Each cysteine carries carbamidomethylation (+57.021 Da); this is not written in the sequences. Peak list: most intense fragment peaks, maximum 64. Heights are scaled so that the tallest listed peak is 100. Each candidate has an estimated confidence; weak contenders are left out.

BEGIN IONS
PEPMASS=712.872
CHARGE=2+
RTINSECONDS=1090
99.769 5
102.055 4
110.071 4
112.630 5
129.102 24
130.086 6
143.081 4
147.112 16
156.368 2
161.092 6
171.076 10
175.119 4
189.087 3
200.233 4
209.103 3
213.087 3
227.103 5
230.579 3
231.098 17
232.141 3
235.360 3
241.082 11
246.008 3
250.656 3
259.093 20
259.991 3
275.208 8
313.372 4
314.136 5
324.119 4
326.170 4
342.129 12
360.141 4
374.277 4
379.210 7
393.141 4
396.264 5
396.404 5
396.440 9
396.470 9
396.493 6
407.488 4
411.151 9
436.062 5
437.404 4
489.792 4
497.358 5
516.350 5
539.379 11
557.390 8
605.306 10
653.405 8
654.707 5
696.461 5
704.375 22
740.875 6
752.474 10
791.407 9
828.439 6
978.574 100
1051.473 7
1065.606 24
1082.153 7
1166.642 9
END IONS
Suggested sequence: EETSPEVHAAVKK
Estimated probability: 0.99
Close rivals: none found
Chemical formula: C61H101N17O22
Theoretical neutral mass: 1423.7307 Da
Bond coverage: 9 of 12
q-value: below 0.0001
Source protein: Putative heterogeneous nuclear ribonucleoprotein (A0A3Q0KF16)
Position in protein: 93-105
Neutral mass: 1423.729 Da
Residues the ladder does not order: P5-E6
Fragment assignments:
m/z 102.055: a1
m/z 110.071: imm. H
m/z 129.102: y1-18
m/z 130.086: y1-17
m/z 143.081: int(AA)
m/z 147.112: y1
m/z 161.092: int(TS-28)
m/z 171.076: int(TS-18)
m/z 189.087: int(TS)
m/z 209.103: int(HA)
m/z 227.103: int(PE)
m/z 231.098: a2
m/z 241.082: b2-18
m/z 259.093: b2
m/z 275.208: y2
m/z 314.136: int(SPE)
m/z 326.170: int(PEV)
m/z 342.129: b3-18
m/z 360.141: b3
m/z 374.277: y3
m/z 379.210: int(VHAA)
m/z 489.792: y9^2
m/z 516.350: y5
m/z 605.306: int(PEVHAA)
m/z 653.405: y6
m/z 752.474: y7
m/z 978.574: y9
m/z 1051.473: b10
m/z 1065.606: y10
m/z 1166.642: y11

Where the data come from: The analysed material came from Schistosoma mansoni. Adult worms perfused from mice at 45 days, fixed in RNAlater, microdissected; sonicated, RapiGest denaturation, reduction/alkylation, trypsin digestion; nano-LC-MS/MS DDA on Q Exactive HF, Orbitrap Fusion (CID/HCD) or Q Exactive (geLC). Conditions of this sample: material: esophageal fragment; time: adult, 45 days after mouse infection. Digestion protease: trypsin.